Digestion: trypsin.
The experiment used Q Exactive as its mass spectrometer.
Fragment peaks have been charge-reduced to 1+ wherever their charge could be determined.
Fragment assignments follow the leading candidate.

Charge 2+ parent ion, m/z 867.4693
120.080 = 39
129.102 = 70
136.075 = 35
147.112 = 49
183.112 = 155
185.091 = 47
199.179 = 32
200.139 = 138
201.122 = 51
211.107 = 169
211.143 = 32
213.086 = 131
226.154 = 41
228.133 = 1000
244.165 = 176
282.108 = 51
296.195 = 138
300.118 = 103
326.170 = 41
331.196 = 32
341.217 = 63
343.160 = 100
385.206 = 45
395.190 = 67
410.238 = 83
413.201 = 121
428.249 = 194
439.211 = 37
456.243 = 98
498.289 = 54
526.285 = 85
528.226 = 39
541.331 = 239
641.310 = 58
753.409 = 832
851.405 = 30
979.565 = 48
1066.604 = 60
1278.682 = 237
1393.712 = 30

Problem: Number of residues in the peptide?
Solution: Peptide length = 16 residues.

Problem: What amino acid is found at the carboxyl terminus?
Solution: K = lysine.

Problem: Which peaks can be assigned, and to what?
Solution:
* 147.11 = y1
* 244.17 = y2
* 331.20 = y3
* 428.25 = y4
* 541.33 = y5
* 753.41 = y7
* 979.57 = y9
* 1066.60 = y10
* 1278.68 = y12
* 1393.71 = y13
* 228.13 = b2
* 341.22 = b3
* 456.24 = b4
* 129.10 = y1-H2O
* 226.15 = y2-H2O
* 410.24 = y4-H2O
* 211.11 = b2-NH3
* 439.21 = b4-NH3
* 851.41 = b8-NH3
* 200.14 = a2
* 183.11 = SL-H2O internal
* 185.09 = PS internal
* 201.12 = SL internal
* 211.14 = IP internal
* 213.09 = DP internal
* 282.11 = PDS-H2O internal
* 300.12 = PDS internal
* 326.17 = IDP internal
* 343.16 = NID internal
* 413.20 = PDSL internal
* 526.29 = PDSLI internal

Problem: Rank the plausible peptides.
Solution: LNIDPDSLIPDLPSPK
Match probability: 0.99

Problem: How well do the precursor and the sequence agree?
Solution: The calculated value is m/z 867.4696, and the resulting error is -0.4 ppm.

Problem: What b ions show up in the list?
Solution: b2, b3 and b4.

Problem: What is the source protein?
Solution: Ribosome biogenesis protein ERB1 (ERB1, A0AAV5QJ66, Saccharomycopsis crataegensis), residues 369 to 384.